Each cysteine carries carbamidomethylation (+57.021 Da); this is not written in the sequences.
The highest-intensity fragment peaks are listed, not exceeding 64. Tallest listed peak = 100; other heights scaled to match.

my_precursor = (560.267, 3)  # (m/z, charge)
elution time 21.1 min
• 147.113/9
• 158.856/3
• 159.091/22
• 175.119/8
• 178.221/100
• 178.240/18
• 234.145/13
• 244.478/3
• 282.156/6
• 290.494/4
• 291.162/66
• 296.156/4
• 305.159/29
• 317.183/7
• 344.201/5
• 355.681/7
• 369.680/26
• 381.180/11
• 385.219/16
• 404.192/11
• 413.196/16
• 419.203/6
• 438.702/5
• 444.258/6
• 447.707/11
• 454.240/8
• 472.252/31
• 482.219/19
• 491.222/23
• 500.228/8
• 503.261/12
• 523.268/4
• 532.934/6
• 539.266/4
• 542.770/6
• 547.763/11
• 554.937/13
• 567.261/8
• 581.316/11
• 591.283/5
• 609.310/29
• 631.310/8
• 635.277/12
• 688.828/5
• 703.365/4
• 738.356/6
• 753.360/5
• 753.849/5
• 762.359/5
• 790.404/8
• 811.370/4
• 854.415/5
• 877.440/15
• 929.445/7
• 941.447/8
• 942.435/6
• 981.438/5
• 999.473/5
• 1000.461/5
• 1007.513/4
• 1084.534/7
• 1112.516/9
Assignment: RVESHESSSLWM[+15.9949]SK (99%)
PTMs: oxidation on M12
Calculated monoisotopic mass: 1677.7781 Da
Backbone bonds with an ion: 10 of 13
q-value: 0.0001
Species: Arabidopsis thaliana
Precursor neutral mass: 1677.779 Da
Residues whose order the peaks leave open: R1-E3
Assignments:
y1: 147.113
y2: 234.145
y3: 381.180
y4: 567.261
y7: 854.415
y8: 941.447
b3: 385.219
b4: 472.252
b5: 609.310
b5++: 305.159
b6: 738.356
b6++: 369.680
b7++: 413.196
b9++: 500.228
y3-CH4SO: 317.183
y4-CH4SO: 503.261
y8-CH4SO: 877.440
b4-H2O: 454.240
b5-H2O++: 296.156
b7-H2O++: 404.192
b8-H2O++: 447.707
b9-H2O: 981.438
b9-H2O++: 491.222
b10-H2O++: 547.763
a4: 444.258
a5: 581.316
Imm-W: 159.091

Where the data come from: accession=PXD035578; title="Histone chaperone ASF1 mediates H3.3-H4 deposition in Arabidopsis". In terms of species, the sample is from Arabidopsis thaliana. Sample conditions: strain: Col-0; method: IP-MS, 140 min gradient, Orbitrap. The peptides come from proteins digested with trypsin. The fragmentation method was HCD.